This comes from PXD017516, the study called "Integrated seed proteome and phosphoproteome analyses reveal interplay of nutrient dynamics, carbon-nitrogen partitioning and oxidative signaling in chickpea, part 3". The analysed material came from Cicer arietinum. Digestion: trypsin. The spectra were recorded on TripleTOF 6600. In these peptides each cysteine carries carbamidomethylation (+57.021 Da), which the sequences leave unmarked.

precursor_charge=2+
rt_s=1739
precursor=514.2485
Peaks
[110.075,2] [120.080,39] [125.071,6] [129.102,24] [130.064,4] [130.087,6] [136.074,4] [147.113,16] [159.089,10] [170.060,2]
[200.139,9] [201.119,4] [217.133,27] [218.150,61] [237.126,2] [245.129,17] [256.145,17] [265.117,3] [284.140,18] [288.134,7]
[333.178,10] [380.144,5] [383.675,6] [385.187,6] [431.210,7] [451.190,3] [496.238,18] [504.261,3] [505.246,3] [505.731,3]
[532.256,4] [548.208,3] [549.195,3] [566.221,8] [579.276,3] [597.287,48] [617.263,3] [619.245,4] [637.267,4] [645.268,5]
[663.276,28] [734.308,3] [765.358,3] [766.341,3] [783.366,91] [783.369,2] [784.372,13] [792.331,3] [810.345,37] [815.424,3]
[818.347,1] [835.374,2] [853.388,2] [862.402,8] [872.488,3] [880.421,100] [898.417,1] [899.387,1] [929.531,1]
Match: FPWTYDAK (very strong)
Theoretical neutral mass: 1026.4811 Da; Mass error: +1.3 ppm; Intensity explained: 92%; Backbone bonds with an ion: 7 of 7
Peak assignments: imm F 120.08, y1-18 129.10, y1-17 130.09, imm Y 136.07, y1 147.11, imm W 159.09, y2-18 200.14, a2 217.13, y2 218.15, int TY-28 237.13, b2 245.13, int PW-28 256.15, int TY 265.12, int PW 284.14, int WT 288.13, y3 333.18, int TYD 380.14, y6-17^2 383.68, int PWT 385.19, b3 431.21, y4 496.24, a4 504.26, p-18^2 505.25, p-17^2 505.73, b4 532.26, int WTYD 566.22, y5-18 579.28, y5 597.29, int PWTYD 663.28, y6-18 765.36, y6-17 766.34, y6 783.37, y6+i 784.37, b6-18 792.33, b6 810.35, y7-18 862.40, y7 880.42